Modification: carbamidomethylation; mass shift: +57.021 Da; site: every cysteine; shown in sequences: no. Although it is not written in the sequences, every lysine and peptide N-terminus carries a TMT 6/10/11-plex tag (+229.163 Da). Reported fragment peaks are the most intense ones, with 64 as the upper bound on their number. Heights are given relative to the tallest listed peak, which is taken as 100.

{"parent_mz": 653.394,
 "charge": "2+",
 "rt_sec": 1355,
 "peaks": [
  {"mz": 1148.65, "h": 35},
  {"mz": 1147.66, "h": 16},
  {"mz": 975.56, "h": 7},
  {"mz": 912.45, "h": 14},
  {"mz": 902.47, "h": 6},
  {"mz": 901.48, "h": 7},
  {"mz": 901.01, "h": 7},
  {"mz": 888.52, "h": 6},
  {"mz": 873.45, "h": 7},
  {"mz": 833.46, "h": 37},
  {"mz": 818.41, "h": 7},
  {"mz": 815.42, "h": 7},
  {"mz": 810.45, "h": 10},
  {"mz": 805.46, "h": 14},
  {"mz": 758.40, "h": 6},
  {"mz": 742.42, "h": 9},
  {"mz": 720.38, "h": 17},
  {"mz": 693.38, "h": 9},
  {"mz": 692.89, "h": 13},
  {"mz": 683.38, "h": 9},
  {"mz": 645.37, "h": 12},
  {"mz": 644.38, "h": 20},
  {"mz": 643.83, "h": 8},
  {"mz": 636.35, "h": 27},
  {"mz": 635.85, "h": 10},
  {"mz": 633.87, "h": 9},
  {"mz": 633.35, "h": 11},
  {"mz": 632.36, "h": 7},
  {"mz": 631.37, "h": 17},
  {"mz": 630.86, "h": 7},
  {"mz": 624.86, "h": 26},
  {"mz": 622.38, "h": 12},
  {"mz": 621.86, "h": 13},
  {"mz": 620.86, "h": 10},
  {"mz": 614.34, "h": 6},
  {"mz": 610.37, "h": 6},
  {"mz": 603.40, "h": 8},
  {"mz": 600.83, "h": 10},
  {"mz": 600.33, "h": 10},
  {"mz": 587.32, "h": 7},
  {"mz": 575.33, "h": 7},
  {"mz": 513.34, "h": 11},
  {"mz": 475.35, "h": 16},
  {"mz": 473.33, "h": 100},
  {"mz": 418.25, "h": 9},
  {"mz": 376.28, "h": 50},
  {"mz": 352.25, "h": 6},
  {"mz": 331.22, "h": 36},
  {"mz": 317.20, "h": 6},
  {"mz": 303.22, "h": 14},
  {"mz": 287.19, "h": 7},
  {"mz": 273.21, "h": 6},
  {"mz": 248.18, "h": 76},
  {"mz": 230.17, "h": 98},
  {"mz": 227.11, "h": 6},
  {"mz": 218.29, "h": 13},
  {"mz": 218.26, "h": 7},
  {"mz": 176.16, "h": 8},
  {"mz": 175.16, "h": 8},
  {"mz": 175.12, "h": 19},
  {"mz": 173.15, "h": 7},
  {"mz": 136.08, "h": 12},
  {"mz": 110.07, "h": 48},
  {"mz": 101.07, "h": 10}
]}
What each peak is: y2 = 473.33; tag ion = 230.17; y1 = 376.28; b7 = 833.46; b1 = 331.22; prec-H2O(2+) = 644.38; b6 = 720.38; a7 = 805.46; a1 = 303.22; b2 = 418.25; y8 = 975.56
Possible peptides:
1. TSGSTGIPK, probability 98%
Modified residues: only the fixed ones
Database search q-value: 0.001
Species: Rattus norvegicus
Measured neutral mass: 1304.773 Da
Termini: one end was not made by the enzyme
Residues whose order the peaks leave open: G3-G6

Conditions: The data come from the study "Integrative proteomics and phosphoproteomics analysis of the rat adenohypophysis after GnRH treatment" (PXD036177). The sample comes from Rattus norvegicus. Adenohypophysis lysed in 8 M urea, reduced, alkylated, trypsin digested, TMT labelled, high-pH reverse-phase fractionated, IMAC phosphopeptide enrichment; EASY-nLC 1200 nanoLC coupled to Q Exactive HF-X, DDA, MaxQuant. Sample details: material: adenohypophysis; multiplexed conditions: negative control and GnRH (gonadorelin) treated. Proteins were proteolysed with trypsin. The experiment used HCD for fragmentation.